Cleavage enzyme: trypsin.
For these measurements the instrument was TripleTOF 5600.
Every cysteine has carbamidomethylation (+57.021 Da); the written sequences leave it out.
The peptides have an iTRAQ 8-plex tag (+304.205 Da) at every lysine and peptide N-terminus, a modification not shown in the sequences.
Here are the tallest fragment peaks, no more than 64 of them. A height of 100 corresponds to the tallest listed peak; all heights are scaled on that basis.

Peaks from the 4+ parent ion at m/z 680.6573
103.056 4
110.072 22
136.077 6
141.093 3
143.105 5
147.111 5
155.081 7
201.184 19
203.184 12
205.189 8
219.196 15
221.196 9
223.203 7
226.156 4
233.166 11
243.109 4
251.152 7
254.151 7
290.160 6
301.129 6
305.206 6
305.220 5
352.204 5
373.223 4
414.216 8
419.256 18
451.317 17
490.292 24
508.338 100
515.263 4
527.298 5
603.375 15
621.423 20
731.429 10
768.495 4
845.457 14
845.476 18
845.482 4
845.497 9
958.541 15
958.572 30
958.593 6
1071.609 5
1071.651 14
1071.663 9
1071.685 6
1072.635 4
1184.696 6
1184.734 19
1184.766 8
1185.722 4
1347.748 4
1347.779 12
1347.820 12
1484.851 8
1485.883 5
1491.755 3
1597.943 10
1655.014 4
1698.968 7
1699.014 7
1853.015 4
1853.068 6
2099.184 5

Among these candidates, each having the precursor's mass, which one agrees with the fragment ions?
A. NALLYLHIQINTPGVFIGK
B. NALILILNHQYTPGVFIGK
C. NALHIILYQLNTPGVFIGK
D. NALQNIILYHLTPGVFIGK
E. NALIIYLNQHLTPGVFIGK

The answer is D.

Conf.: 99%
Annotation: 451.317 [y1], 508.338 [y2], 621.423 [y3], 768.495 [y4], 419.256 [b1], 490.292 [b2], 603.375 [b3], 731.429 [b4], 845.476 [b5], 958.572 [b6], 1071.651 [b7], 1184.734 [b8], 1347.779 [b9], 1484.851 [b10], 1597.943 [b11], 1698.968 [b12], 1853.068 [b14], 2099.184 [b16], 155.081 [PG internal], 243.109 [QN internal], 251.152 [HL internal], 254.151 [PGV internal], 301.129 [YH internal], 414.216 [LYH internal], 515.263 [YHLT internal], 527.298 [ILYH internal], 110.072 [H immonium], 136.077 [Y immonium]